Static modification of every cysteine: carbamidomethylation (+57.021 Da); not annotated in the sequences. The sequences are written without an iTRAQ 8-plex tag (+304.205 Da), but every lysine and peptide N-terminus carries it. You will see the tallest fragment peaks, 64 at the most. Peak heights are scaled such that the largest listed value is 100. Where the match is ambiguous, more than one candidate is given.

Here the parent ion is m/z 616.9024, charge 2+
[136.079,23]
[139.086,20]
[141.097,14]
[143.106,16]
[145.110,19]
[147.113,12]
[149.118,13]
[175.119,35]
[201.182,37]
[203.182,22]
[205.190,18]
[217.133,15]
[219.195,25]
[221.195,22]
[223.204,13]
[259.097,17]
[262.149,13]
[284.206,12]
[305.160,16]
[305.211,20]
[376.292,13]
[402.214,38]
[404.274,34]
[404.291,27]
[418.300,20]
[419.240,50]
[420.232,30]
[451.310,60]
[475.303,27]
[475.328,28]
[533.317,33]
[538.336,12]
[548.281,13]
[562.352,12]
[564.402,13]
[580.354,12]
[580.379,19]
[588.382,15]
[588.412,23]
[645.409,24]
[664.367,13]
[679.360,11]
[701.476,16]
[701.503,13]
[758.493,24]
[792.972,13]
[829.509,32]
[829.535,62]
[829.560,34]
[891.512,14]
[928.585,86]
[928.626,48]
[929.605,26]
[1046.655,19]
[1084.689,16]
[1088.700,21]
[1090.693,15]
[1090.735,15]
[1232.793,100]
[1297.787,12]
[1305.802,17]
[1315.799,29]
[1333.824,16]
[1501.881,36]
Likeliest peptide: VAIIIPFR
Match probability: 85%
Other possibilities: VAILIPFR (15%)
Leucine and isoleucine cannot be told apart here.
Elemental formula: C53[13C]7H101N14[15N]O12
Intensity explained: 23%
Backbone bonds with an ion: 6 of 7
Precursor neutral mass: 1231.790 Da
Residues whose order the peaks leave open: P6-F7
Fragment assignments, taking the likeliest candidate: y1+ at 175.119 | y2-NH3+ at 305.160 | intact tag at 305.211 | a1+ at 376.292 | y3-NH3+ at 402.214 | b1+ at 404.274 | y3+ at 419.240 | b3+ at 588.412 | y5+ at 645.409 | b4+ at 701.476 | y6+ at 758.493 | y7+ at 829.535

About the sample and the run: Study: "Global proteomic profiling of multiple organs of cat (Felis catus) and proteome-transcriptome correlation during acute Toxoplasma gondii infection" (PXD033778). Taxon: Felis catus. The sample: time: 7 days post-infection. The protease here was trypsin. The peptides were measured on TripleTOF 5600.